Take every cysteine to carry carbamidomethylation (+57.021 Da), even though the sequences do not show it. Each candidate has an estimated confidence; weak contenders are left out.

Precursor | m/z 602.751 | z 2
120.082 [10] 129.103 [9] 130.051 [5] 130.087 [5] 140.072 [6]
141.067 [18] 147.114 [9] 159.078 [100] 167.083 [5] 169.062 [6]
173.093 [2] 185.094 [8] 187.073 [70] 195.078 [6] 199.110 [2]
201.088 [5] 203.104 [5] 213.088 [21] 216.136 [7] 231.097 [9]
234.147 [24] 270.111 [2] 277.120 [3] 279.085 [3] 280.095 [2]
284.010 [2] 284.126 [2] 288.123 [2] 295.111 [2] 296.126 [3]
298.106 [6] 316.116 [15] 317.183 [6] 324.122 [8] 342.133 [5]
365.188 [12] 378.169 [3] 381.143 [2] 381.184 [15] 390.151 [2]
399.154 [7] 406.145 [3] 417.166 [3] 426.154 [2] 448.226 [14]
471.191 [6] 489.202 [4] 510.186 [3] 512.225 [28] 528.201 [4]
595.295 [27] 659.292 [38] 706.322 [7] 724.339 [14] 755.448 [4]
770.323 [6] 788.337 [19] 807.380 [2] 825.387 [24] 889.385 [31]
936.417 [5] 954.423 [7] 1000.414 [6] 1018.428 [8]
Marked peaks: y1 +K 147.114 | y2 +S 234.147 | y3 +M[Oxidation] 381.184 | y4 +M 512.225 | y5 +F 659.292 | y6 +E 788.337 | y7 +T 889.385 | y8 +E 1018.428 | b2 +DA 187.073 | b3 +E 316.116 | b4 +T 417.166 | y1-H2O 129.103 | y1-NH3 130.087 | y2-H2O 216.136 | y3-CH4SO 317.183 | y4-CH4SO 448.226 | y5-CH4SO 595.295 | y6-CH4SO 724.339 | y6-H2O 770.323 | y7-CH4SO 825.387 | y8-H2O 1000.414 | b2-H2O 169.062 | b3-H2O 298.106 | b4-H2O 399.154 | b5-H2O 528.201 | a2 159.078 | a3 288.123 | AE-CO internal 173.093 | AE internal 201.088 | ET-CO internal 203.104 | ET-H2O internal 213.088 | ET internal 231.097 | EF internal 277.120 | MM[Oxidation] internal 279.085 | TEF internal 378.169 | FMM[Oxidation] internal 426.154 | imm. F 120.082
Best hit: DAETEFMM[Oxidation]SK
Estimated confidence: low, 50%
Also possible: DAETEFM[Oxidation]MSK (low, 50%)
Localization is not certain.
Organism: Homo sapiens | Observed mass: 1203.487 Da

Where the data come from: The specimen is from Homo sapiens. Enzyme: trypsin. Method used for fragmentation: HCD.